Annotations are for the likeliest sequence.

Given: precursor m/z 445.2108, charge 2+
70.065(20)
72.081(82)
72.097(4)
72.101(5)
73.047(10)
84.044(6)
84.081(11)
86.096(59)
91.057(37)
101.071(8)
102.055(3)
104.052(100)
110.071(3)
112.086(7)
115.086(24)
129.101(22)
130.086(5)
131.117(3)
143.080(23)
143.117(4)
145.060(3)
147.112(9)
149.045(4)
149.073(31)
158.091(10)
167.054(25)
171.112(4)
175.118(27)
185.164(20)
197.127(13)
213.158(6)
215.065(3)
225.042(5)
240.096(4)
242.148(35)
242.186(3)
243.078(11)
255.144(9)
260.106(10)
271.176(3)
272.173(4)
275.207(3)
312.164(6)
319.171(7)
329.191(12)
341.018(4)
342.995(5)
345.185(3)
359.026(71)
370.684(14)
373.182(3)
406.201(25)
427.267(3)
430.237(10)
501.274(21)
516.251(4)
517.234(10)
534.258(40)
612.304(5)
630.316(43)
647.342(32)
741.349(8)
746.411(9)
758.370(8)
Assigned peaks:
* 175.118 = y1 +R
* 272.173 = y2 +P
* 329.191 = y3 +G
* 430.237 = y4 +T
* 501.274 = y5 +A
* 630.316 = y6 +E
* 758.370 = y7 +Q
* 260.106 = b2 +MQ
* 158.091 = y1-NH3
* 255.144 = y2-NH3
* 312.164 = y3-NH3
* 612.304 = y6-H2O
* 741.349 = y7-NH3
* 370.684 = y7-H2O++
* 243.078 = b2-NH3
* 70.065 = P immonium
* 84.044 = E-H2O immonium
* 101.071 = Q immonium
* 102.055 = E immonium
* 104.052 = M immonium
* 112.086 = R-NH3 immonium
ID: MQEATGPR, 99%
PTMs: none; Formula: C35H60N12O13S; Monoisotopic mass: 888.4124 Da; Explained intensity: 34%; Cleavages seen: 7 of 7; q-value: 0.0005; Source protein: Alpha-1,4-glucan:maltose-1-phosphate maltosyltransferase (glgE, A0A0K2GI06); Measured neutral mass: 888.407 Da; Order taken from the database: none
Another precursor seems to contribute: AAVIQSGSR [z=2] - b2 143.080, b3 242.148, y3 319.171, y4 406.201, y5 534.258, y6 647.342, y7 746.411

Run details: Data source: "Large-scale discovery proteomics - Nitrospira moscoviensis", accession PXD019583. The sample originates from Nitrospira moscoviensis. Experimental condition: run type: fraction series; strain: M-1; genome: NZ_CP011801.1; material: cells; medium: NOB mineral salts medium with nitrite; setting: membrane bioreactor, steady state; extract: soluble protein fraction, high pH reversed-phase fractionated; fraction: high pH fraction 1. Protease for the digest: trypsin. Spectra from Q Exactive.